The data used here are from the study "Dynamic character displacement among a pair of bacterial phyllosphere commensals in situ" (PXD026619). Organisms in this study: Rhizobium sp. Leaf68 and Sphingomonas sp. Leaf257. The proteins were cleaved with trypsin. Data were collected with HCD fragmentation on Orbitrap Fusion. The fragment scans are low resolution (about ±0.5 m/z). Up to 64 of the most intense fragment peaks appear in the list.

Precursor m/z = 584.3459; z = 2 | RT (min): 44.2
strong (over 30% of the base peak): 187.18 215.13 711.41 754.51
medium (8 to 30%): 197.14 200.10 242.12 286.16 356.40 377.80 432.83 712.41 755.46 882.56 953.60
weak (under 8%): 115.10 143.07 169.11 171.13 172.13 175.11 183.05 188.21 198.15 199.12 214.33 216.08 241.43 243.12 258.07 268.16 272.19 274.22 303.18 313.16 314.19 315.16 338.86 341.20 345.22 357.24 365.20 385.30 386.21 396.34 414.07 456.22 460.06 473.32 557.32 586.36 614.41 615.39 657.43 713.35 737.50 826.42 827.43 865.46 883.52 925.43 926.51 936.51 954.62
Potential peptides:
- TLAQPAIQAVR: very high
PTMs: none; Chemical formula: C51H90N16O15; Monoisotopic mass: 1166.6772 Da; Explained intensity: 55%; Cleavages seen: 9 of 10; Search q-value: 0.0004; Protein: Valine--tRNA ligase (valS, A0ABU5LVM4); Neutral mass: 1166.677 Da; Residues whose order the peaks leave open: T1-L2
Peak labels:
175.11	y1 +R
274.22	y2 +V
345.22	y3 +A
473.32	y4 +Q
586.36	y5 +I
657.43	y6 +A
754.51	y7 +P
377.80	y7++
882.56	y8 +Q
953.60	y9 +A
215.13	b2 +TL
286.16	b3 +A
456.22	y4-NH3
865.46	y8-NH3
936.51	y9-NH3
197.14	b2-H2O
268.16	b3-H2O
187.18	a2
755.46	y7 iso1
883.52	y8 iso1
954.62	y9 iso1